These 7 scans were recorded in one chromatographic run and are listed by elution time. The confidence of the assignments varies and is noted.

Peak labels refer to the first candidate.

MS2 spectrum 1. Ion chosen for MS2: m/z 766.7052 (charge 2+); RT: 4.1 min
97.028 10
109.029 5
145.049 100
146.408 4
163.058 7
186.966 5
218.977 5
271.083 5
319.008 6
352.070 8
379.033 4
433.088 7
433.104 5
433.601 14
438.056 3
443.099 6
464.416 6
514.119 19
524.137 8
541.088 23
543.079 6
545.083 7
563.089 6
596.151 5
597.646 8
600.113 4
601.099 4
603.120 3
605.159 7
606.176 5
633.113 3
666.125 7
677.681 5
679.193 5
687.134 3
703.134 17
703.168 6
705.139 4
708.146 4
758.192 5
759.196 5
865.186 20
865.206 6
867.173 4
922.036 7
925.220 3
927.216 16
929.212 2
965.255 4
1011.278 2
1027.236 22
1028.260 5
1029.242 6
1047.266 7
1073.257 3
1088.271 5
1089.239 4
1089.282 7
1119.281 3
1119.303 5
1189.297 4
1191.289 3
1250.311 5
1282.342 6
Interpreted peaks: none made
Hits: no reliable match

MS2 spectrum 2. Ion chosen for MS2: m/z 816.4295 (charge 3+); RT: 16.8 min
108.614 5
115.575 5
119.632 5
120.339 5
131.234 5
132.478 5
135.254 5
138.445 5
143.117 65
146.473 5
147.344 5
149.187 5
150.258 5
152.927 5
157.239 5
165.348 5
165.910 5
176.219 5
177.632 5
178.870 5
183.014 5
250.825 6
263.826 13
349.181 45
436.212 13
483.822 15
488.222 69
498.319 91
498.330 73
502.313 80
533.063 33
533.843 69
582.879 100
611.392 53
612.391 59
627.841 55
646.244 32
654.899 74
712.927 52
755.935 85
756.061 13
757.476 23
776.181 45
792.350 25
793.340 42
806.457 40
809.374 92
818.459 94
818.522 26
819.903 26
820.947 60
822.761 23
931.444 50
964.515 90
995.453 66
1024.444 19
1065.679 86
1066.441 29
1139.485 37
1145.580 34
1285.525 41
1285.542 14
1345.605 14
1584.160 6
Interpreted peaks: 349.181 [y3], 436.212 [y4], 1024.444 [y10], 1139.485 [y11], 1065.679 [b7], 582.879 [b8++], 611.392 [b9++], 654.899 [b10++], 755.935 [b12++]
Hits:
- (+229.16)-K(+229.16)PAPAAAVGSDSEPSTSSSSR	moderate

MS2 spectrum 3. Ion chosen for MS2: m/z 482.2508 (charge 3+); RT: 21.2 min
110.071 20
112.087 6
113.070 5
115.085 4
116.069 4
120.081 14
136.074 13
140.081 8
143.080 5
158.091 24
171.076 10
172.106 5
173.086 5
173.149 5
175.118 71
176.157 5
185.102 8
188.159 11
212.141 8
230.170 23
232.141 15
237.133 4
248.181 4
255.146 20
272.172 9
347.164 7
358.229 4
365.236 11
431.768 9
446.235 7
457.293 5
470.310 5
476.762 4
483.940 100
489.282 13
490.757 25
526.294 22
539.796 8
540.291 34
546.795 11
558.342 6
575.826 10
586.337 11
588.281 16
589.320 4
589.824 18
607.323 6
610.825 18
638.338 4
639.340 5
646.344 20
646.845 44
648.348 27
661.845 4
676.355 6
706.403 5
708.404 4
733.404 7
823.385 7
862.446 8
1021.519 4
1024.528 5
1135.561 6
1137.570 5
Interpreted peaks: none made
Hits: not identified

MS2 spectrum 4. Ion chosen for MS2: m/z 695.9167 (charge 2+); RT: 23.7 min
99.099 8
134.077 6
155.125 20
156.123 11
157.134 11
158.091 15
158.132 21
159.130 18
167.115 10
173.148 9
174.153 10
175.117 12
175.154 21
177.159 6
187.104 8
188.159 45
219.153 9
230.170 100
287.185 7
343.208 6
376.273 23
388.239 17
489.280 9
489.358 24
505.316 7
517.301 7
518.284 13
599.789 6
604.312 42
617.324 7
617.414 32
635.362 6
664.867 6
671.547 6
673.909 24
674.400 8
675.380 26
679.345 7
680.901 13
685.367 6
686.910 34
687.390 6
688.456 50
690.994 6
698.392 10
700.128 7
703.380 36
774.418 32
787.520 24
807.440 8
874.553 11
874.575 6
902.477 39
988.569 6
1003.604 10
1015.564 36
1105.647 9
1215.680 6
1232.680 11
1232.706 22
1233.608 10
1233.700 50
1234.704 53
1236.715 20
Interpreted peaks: 376.273 [y1], 489.358 [y2], 617.414 [y3], 688.456 [y4], 787.520 [y5], 874.553 [y6], 1003.604 [y7], 388.239 [b2], 604.312 [b4], 703.380 [b5], 774.418 [b6], 902.477 [b7], 1015.564 [b8], 685.367 [b5-H2O], 489.280 [a3], 686.910 [p-H2O++], 230.170 [cleaved tag]
Hits:
- (+229.16)-GTESVAQIK(+229.16)	very strong
Explained intensity: 46%; Protein match: Dehydrogenase/reductase SDR family member 11 (HaLaN_10733, A0A699Z5S5)

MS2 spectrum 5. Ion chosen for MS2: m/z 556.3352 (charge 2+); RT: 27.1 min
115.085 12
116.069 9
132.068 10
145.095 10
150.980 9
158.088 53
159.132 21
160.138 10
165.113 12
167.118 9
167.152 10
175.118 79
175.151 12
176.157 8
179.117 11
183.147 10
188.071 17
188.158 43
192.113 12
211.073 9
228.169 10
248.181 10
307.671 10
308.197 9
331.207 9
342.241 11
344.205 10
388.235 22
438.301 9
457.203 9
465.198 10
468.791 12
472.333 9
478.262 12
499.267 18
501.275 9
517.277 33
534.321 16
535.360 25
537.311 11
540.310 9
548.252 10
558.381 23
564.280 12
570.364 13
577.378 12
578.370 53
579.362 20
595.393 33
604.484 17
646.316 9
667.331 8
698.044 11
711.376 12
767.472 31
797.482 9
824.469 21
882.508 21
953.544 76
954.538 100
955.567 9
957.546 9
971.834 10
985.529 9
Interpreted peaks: 175.118 [y1], 595.393 [y5], 767.472 [y7], 517.277 [b3], 711.376 [b5], 824.469 [b6], 578.370 [y5-NH3], 499.267 [b3-H2O], 388.235 [a2], 308.197 [internal-PPL]
Hits:
- (+229.16)-DATPPLIR	moderate

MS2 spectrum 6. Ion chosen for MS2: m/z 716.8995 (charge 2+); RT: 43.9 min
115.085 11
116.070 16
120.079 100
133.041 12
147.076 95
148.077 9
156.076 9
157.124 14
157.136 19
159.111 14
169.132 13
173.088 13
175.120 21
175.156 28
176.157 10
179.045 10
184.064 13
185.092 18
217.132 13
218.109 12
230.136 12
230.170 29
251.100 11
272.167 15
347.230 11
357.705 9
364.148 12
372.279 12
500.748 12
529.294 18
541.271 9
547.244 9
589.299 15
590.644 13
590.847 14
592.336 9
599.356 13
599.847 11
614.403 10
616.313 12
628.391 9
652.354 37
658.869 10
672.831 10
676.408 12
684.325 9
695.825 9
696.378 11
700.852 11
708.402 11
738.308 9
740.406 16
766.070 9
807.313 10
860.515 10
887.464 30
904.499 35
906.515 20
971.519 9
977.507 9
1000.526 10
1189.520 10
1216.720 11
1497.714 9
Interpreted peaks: none made
Hits: not identified

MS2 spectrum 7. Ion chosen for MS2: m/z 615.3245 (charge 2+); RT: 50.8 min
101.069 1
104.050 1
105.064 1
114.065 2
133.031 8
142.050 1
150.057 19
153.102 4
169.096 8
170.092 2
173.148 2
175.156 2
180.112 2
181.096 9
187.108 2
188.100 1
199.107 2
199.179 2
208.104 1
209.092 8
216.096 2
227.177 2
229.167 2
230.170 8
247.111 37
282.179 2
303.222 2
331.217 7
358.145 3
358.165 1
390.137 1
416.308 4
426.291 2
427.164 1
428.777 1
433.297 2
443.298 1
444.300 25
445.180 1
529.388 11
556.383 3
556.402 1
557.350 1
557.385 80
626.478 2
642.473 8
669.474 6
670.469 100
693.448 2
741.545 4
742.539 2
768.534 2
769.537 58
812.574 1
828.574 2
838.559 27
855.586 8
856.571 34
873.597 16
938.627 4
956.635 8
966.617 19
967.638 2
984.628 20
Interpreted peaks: none made
Hits: none found

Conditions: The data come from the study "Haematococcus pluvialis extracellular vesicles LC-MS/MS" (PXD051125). The study profiles the proteins of extracellular vesicles isolated from the culture medium of the microalga Haematococcus pluvialis at three growth stages (green vegetative motile, green nonmotile, red nonmotile cyst), grown under high light and sodium acetate stress. Two biological replicates per stage were TMT-labelled, pooled, and fractionated by HPLC before LC-MS/MS. EVs isolated from culture medium; proteins extracted with an exosome protein kit, reduced with DTT, alkylated with iodoacetamide, trypsin digested, C18 desalted, TMT labelled, HPLC fractionated, LC-MS/MS, MaxQuant. Experimental condition: organism: Haematococcus pluvialis; material: extracellular vesicles from culture medium; treatment: high light (350 µmol/m2/s) and sodium acetate (45 mM) stress; extract: exosome protein extraction kit, tryptic peptides; method: TMT labelling, HPLC fractionation, LC-MS/MS. Digestion was done with trypsin.